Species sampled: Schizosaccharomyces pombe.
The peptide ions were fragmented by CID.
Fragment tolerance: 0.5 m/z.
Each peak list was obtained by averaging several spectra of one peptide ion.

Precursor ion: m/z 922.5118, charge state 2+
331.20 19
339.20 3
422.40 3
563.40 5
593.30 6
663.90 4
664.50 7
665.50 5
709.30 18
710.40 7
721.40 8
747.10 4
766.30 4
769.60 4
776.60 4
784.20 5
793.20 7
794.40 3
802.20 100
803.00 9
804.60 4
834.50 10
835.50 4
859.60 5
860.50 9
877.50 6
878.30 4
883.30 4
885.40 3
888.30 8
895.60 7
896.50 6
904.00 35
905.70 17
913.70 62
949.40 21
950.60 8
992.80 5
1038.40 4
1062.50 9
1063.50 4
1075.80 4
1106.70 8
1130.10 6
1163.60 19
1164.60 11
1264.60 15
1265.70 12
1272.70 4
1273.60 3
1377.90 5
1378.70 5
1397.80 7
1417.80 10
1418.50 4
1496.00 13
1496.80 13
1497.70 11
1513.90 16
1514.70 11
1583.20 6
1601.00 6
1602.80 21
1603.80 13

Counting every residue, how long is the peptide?
Length: 16 residues.

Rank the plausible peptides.
* QLPQLTTLDLQYVSPK | very high

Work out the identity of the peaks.
y3 331.20
y5 593.30
y6 721.40
y7 834.50
y8 949.40
y9 1062.50
y10 1163.60
y11 1264.60
y14 1602.80
y14^2 802.20
b3 339.20
b8 895.60
b13 1513.90
b5-17 563.40
b8-18 877.50
b10-17 1106.70
b12-17 1397.80
b13-17 1496.80
prec-18^2 913.70
y7 iso1 835.50
y8 iso1 950.60
y9 iso1 1063.50
y10 iso1 1164.60
y11 iso1 1265.70
b13-17 iso1 1497.70
y14 iso1 1603.80

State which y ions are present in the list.
y3, y5, y6, y7, y8, y9, y10, y11 and y14.

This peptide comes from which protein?
Serine/threonine-protein kinase tor2 (tor2, Q9Y7K2), residues 1916 to 1931.

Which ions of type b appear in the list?
b3, b8 and b13.

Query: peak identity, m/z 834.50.
For m/z 834.50, the assignment is y7: the last 7 residues (LQYVSPK), charge 1+.